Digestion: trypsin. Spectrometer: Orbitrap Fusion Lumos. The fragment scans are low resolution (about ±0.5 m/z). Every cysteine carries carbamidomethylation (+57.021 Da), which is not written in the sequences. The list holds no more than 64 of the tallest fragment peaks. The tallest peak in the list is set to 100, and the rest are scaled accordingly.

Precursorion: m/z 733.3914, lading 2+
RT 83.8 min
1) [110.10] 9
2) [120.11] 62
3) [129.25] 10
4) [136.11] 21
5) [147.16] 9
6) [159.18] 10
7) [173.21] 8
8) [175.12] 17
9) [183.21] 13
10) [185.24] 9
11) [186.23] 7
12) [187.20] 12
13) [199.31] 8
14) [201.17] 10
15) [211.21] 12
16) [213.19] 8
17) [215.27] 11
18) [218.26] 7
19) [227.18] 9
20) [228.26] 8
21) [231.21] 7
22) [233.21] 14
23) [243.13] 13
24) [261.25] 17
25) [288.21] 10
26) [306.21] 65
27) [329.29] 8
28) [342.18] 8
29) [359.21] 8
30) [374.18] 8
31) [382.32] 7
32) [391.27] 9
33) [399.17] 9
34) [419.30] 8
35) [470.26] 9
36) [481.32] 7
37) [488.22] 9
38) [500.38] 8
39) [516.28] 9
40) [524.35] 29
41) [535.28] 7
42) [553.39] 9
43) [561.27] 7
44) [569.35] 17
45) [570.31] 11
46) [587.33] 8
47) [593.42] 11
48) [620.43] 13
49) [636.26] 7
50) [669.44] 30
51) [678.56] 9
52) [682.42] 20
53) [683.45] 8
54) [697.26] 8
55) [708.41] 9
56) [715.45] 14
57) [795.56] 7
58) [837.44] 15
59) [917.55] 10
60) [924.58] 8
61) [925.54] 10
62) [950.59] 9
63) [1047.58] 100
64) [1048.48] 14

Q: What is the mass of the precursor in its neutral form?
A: That works out to 1464.768 Da: (m/z − 1.00728) × 2.

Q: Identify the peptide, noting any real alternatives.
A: SAFLPIEDAYAIR
ID confidence: 0.99

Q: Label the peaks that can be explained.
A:
y_9	1047.58
b_3	306.21
imm. F	120.11
y_9^2	524.35
imm. Y	136.11
y_1	175.12
y_7	837.44
y_9 isotope	1048.48
y_5	593.42
y_2 or b_3-H2O	288.21
b_2	159.18
a_4	391.27
y_8	950.59
b_5	516.28
y_6	708.41
y_3	359.21
b_4	419.30

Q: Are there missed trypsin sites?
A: Missed cleavages: none.